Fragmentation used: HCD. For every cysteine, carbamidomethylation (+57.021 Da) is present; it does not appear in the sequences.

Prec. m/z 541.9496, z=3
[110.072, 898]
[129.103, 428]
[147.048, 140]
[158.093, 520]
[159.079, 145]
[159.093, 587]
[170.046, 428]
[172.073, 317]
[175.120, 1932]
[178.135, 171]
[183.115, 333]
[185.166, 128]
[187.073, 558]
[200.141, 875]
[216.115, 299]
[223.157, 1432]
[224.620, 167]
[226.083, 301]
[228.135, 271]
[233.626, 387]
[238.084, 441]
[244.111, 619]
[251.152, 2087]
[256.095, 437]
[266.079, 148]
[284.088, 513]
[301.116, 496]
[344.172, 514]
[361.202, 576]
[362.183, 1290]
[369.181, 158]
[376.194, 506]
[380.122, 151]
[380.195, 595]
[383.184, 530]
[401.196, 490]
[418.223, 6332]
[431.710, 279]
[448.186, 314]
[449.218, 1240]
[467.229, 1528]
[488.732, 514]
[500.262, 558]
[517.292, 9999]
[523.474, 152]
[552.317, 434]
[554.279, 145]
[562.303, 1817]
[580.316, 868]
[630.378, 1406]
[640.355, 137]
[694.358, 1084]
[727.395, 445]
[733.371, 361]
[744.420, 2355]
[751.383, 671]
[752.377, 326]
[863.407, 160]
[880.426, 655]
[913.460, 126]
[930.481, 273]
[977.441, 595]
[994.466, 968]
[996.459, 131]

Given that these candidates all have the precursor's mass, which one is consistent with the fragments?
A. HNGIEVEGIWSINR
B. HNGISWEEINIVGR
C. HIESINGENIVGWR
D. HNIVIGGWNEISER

C fits best.

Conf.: almost certain
Assigned peaks: 110.072 H immonium, 158.093 y1-NH3+, 159.079 internal GE-CO, 159.093 W immonium, 172.073 internal NG, 175.120 y1+, 187.073 internal GE, 200.141 internal IN-CO, 216.115 internal GW-CO, 223.157 a2+, 228.135 internal IN, 244.111 internal GW, 251.152 b2+, 301.116 internal NGE, 344.172 y2-NH3+, 361.202 y2+, 362.183 b3-H2O+, 376.194 b7++, 380.195 b3+, 401.196 y3-NH3+, 418.223 y3+, 431.710 b8-H2O++, 449.218 b4-H2O+, 467.229 b4+, 488.732 b9-H2O++, 500.262 y4-NH3+, 517.292 y4+, 552.317 a5+, 554.279 b10++, 562.303 b5-H2O+, 580.316 b5+, 630.378 y5+, 694.358 b6+, 727.395 y6-NH3+, 733.371 b7-H2O+, 744.420 y6+, 751.383 b7+, 880.426 b8+, 913.460 y8-NH3+, 930.481 y8+, 977.441 b9-NH3+, 994.466 b9+